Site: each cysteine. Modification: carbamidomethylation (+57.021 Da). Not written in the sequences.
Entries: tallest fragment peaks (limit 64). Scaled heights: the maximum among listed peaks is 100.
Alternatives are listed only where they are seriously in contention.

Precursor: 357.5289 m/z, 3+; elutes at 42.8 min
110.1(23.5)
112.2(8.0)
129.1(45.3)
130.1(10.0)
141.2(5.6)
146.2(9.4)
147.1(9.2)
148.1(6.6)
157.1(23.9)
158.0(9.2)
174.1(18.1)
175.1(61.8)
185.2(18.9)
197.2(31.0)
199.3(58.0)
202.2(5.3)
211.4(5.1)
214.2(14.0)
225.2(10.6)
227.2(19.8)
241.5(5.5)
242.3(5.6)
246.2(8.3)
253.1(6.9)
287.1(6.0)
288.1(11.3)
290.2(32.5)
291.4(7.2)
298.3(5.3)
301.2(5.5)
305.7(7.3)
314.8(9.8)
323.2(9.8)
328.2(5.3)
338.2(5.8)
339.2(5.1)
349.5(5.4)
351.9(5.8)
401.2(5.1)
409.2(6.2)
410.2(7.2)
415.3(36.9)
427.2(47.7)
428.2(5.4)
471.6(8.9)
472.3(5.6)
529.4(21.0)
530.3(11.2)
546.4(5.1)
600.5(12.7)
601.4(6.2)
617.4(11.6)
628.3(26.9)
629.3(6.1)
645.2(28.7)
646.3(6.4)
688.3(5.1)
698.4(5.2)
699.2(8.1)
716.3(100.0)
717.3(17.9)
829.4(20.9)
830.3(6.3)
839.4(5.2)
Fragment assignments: [(175.1, "y1"), (290.2, "y2"), (427.2, "y3"), (645.2, "y4"), (716.3, "y5"), (829.4, "y6"), (415.3, "y6 2+"), (471.6, "y7 2+"), (242.3, "b2"), (157.1, "y1-H2O"), (410.2, "y3-NH3"), (628.3, "y4-NH3"), (699.2, "y5-NH3"), (225.2, "b2-NH3"), (338.2, "b3-NH3"), (323.2, "y4 2+ or b5 2+"), (110.1, "imm H"), (428.2, "y3 isotope"), (629.3, "y4-NH3 isotope"), (646.3, "y4 isotope"), (717.3, "y5 isotope"), (830.3, "y6 isotope")]
Candidate peptides:
* KLLAW[+31.9898]HDR (prob. 0.90)
Modifications: dioxidation on W5
Monoisotopic mass: 1069.5669 Da
Explained intensity: 52%
Bonds covered: 7 of 7
Order not fixed by the main ion series: none

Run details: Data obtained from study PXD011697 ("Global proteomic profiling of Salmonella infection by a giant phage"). Experimental condition: organism: Salmonella enterica serovar Typhimurium; material: cells; medium: M9CA medium with glucose. Enzyme used for proteolysis: trypsin. Source instrument: Orbitrap Fusion Lumos. The fragment scans are low resolution (about ±0.5 m/z).